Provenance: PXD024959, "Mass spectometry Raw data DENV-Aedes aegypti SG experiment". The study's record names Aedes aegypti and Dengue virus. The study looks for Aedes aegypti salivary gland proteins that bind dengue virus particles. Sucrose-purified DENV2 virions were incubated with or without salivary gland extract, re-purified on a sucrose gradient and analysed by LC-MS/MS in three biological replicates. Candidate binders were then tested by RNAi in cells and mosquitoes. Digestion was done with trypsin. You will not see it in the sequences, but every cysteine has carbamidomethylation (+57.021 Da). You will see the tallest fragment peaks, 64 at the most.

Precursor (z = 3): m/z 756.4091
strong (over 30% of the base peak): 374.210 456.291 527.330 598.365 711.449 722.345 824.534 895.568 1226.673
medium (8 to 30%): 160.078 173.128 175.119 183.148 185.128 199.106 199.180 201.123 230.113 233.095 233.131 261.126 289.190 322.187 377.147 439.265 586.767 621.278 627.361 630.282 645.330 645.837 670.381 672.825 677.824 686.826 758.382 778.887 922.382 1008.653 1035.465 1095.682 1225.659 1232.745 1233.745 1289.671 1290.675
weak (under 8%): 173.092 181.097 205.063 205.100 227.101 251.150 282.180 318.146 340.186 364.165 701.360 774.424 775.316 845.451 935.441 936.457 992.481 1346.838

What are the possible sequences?
MTNQYHFLHSLALLAAPLAR
Conf.: 0.99
Other contenders: none in contention

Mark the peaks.
175.119 [y(1)]; 456.291 [y(4)]; 527.330 [y(5)]; 598.365 [y(6)]; 711.449 [y(7)]; 824.534 [y(8)]; 895.568 [y(9)]; 1008.653 [y(10)]; 1095.682 [y(11)]; 1232.745 [y(12)]; 233.095 [b(2)]; 775.316 [b(6)]; 922.382 [b(7)]; 1035.465 [b(8)]; 586.767 [b(9)^2]; 630.282 [b(10)^2]; 686.826 [b(11)^2]; 722.345 [b(12)^2]; 778.887 [b(13)^2]; 439.265 [y(4)-NH3]; 621.278 [b(10)-H2O^2]; 677.824 [b(11)-H2O^2]; 205.100 [a(2)]; 173.128 [int SL-CO]; 185.128 [int LA]; 201.123 [int SL]; 251.150 [int LH]; 282.180 [int APL]; 1233.745 [y(12) iso1]

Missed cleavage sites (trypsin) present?
There are none.

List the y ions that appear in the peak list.
y1, y4, y5, y6, y7, y8, y9, y10, y11 and y12.

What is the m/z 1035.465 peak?
Peak m/z 1035.465 -> b(8): the first 8 residues (MTNQYHFL), charge 1+.